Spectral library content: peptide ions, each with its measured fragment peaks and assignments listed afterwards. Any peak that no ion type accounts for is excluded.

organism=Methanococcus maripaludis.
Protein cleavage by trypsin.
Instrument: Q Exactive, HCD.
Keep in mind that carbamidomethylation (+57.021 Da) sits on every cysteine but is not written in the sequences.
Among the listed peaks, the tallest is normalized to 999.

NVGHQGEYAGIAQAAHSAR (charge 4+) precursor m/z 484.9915
136.076;999 "imm(Y)"
143.118;343 "int(GI-CO)"
167.093;76 "int(GH-CO)"
171.113;171 "int(GI)"
175.119;183 "y1"
186.124;652 "a2"
195.088;211 "int(GH)"
200.103;216 "int(AQ)"
207.113;107 "int(YA-CO)"
214.119;120 "b2"
235.108;62 "int(YA)"
235.628;114 "y4^2+"
242.151;184 "int(AGI)"
246.156;61 "y2"
271.141;117 "b3"
306.665;160 "y6^2+"
313.187;76 "int(IAQ)"
323.147;99 "int(GHQ)"
333.189;279 "y3"
361.689;193 "y7-H2O^2+"
362.181;244 "y7-NH3^2+"
370.694;126 "y7^2+"
406.213;585 "y8^2+"
408.200;67 "b4"
462.756;83 "y9^2+"
470.247;463 "y4"
491.267;569 "y10^2+"
526.787;245 "y11^2+"
536.260;63 "b5"
541.285;598 "y5"
612.322;924 "y6"
705.295;123 "b7-NH3"
722.320;264 "b7"
723.356;85 "y7-NH3"
740.381;539 "y7"
794.391;77 "y8-NH3"
811.418;727 "y8"
885.385;89 "b8"
981.525;188 "y10"
1013.446;61 "b10"
Reliability: 0.99